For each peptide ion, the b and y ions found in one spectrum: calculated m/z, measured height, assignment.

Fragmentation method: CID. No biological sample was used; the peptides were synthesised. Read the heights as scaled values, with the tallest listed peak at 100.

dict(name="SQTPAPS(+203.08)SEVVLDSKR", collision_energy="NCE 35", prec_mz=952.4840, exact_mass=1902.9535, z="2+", m_z=[317.15,390.25,485.24,505.27,618.36,710.37,717.43,745.89,794.41,816.49,844.94,872.40,908.97,1032.57,1322.68,1419.73,1490.77,1514.72,1587.82,1688.87,1729.85], intensity=[6,29,8,11,17,10,13,3,100,7,63,1,2,5,1,40,4,9,17,2,2], annotation=["b3","y3","b5","y4","y5","y11^2","y6","y12^2","y13^2","y7","y14^2","b7","y15^2","y9","y10","y11","y12","b13","y13","y14","b15"])

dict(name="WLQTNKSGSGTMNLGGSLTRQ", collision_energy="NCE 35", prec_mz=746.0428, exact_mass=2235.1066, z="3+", m_z=[300.17,303.18,404.23,416.24,428.23,473.26,517.31,529.28,530.26,538.78,580.79,589.30,604.34,617.81,643.32,646.31,661.36,689.84,703.33,718.38,733.36,759.87,771.41,788.38,797.40,816.89,831.47,854.43,858.45,860.41,904.95,915.47,916.95,945.51,967.48,968.98,1002.50,1025.52,1045.53,1059.52,1076.55,1160.57,1291.61], intensity=[5,4,13,2,5,5,12,3,2,4,4,2,9,4,3,10,29,3,25,100,8,55,6,13,6,7,16,5,3,8,18,4,12,22,12,51,3,5,66,2,4,2,3], annotation=["b2","y2","y3","y8^2","b3","y9^2","y4","b4","b10^2","y10^2","b11^2","y11^2","y5","y12^2","b5","b12^2","y6","y14^2","b13^2","y7","y15^2","b14^2","b6","b15^2","y16^2","b16^2","y8","y17^2","b7","b17^2","y18^2","b8","b18^2","y9","b19^2","y19^2","b9","y20^2","b20^2","b10","y10","b11","b12"])

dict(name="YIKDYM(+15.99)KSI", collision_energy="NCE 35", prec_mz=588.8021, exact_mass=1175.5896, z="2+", m_z=[219.13,277.15,329.17,342.17,347.23,386.68,405.25,415.69,450.73,479.74,494.26,507.27,520.28,523.25,657.33,683.34,772.35,830.38,900.45,958.47,1013.53,1045.50], intensity=[16,28,8,1,20,1,4,3,100,32,7,20,30,82,21,13,42,28,90,48,2,2], annotation=["y2","b2","y5^2","b5^2","y3","y6^2","b3","b6^2","y7^2","b7^2","y4","y8^2","b4","b8^2","y5","b5","y6","b6","y7","b7","y8","b8"])

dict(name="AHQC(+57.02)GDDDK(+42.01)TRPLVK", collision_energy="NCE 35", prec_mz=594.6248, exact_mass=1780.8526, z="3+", m_z=[209.10,337.16,392.64,442.29,497.19,499.80,554.21,557.32,585.73,614.83,643.34,669.24,713.47,723.36,784.27,787.39,855.92,883.57,899.29,998.60], intensity=[32,7,2,18,2,76,2,28,9,1,16,15,1,33,44,100,2,2,15,3], annotation=["b2","b3","b7^2","y7^2","b4","y8^2","b5","y9^2","b10^2","y10^2","y11^2","b6","y6","y12^2","b7","y13^2","y14^2","y7","b8","y8"])

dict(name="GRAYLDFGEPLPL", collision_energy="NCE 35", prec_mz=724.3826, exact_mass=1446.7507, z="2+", m_z=[229.15,342.24,439.29,440.72,448.23,505.24,553.77,561.31,568.33,610.31,625.36,658.84,676.34,695.87,772.42,823.41,880.43,887.45,1000.53,1009.47,1106.53,1219.61,1316.66], intensity=[30,1,17,1,3,1,7,13,3,27,32,56,10,8,8,10,4,7,3,46,4,100,3], annotation=["y2","y3","y4","b8^2","b4","b9^2","b10^2","b5","y5","b11^2","y6","b12^2","b6","y12^2","y7","b7","b8","y8","y9","b9","b10","b11","b12"])

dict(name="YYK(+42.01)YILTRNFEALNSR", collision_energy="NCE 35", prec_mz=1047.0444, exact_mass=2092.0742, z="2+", m_z=[327.13,376.19,489.28,497.24,560.32,572.31,604.31,629.33,660.30,660.85,689.36,717.40,767.39,773.39,798.93,802.91,836.43,859.45,883.98,886.47,916.47,950.47,959.99,965.51,987.52,1106.57,1143.62,1207.62,1257.66,1320.70,1404.73,1433.79,1533.77,1604.81,1717.89,1831.94,1918.97], intensity=[3,9,7,56,87,5,8,2,14,4,19,3,9,12,13,12,24,10,14,9,29,40,4,11,3,5,14,5,10,5,17,1,100,10,23,5,5], annotation=["b2","y3","y4","b3","y5","b8^2","y10^2","b9^2","b4","y11^2","y6","y12^2","b11^2","b5","y13^2","b12^2","y7","b13^2","y14^2","b6","b14^2","y8","b15^2","y15^2","b7","y9","b8","y10","b9","y11","b10","y12","b11","b12","b13","b14","b15"])

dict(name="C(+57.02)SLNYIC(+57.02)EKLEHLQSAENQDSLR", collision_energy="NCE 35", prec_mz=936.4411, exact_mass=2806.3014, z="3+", m_z=[309.66,361.15,375.24,431.21,466.73,475.20,490.26,510.24,574.27,584.76,618.32,630.81,638.26,641.30,699.34,705.82,732.36,751.34,763.86,774.35,820.41,830.89,861.41,884.45,894.92,911.38,948.97,973.96,1019.48,1028.99,1038.48,1040.42,1085.53,1095.50,1147.53,1159.53,1167.06,1168.51,1217.04,1224.08,1260.62,1280.63,1281.60,1317.10,1324.14,1397.68,1410.64,1526.72,1547.70,1639.80,1660.78], intensity=[3,8,17,5,3,19,12,8,5,10,10,8,24,5,34,25,25,10,12,24,24,32,32,32,31,8,10,10,63,56,27,14,100,5,51,17,51,19,20,75,31,31,15,7,8,17,14,5,2,8,3], annotation=["y5^2","b3","y3","y7^2","y8^2","b4","y4","y9^2","y10^2","b9^2","y5","y11^2","b5","b10^2","y12^2","b11^2","y6","b6","y13^2","b12^2","y14^2","b13^2","y7","y15^2","b14^2","b7","y16^2","b16^2","y9","y17^2","b17^2","b8","y18^2","b18^2","y10","b19^2","y19^2","b9","b20^2","y20^2","y11","y21^2","b10","b22^2","y22^2","y12","b11","y13","b12","y14","b13"])